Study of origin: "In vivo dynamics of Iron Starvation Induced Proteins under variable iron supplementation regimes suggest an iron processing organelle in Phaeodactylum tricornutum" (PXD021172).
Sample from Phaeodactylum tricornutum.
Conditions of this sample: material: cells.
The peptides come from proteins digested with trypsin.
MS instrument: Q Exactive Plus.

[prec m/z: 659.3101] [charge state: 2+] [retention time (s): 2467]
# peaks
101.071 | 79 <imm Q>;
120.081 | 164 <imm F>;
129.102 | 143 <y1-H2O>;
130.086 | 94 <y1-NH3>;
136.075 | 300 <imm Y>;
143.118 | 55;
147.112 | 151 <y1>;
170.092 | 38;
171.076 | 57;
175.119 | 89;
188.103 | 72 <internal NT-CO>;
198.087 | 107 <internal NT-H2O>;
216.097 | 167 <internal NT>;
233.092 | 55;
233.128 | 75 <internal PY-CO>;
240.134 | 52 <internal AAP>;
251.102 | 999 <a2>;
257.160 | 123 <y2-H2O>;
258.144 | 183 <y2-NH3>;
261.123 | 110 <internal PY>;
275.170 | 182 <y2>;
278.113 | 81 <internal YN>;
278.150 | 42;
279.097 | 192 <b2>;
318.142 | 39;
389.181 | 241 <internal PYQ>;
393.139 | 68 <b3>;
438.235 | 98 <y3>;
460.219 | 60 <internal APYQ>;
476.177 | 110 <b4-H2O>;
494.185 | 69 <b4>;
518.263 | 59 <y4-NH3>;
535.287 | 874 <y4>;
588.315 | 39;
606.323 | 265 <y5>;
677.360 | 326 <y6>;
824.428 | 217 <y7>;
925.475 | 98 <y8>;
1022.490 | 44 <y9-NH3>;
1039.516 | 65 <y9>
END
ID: DYNTFAAPYQK
Certainty: 99%
Other candidates: none in contention
PTMs: none; Monoisotopic mass: 1316.6037 Da; Precursor mass error: +1.5 ppm; Source protein: uroporphyrinogen decarboxylase (PTTT1_LOCUS46383, A0A8J9SHH4); Protein's organism: Phaeodactylum tricornutum; Observed mass: 1316.606 Da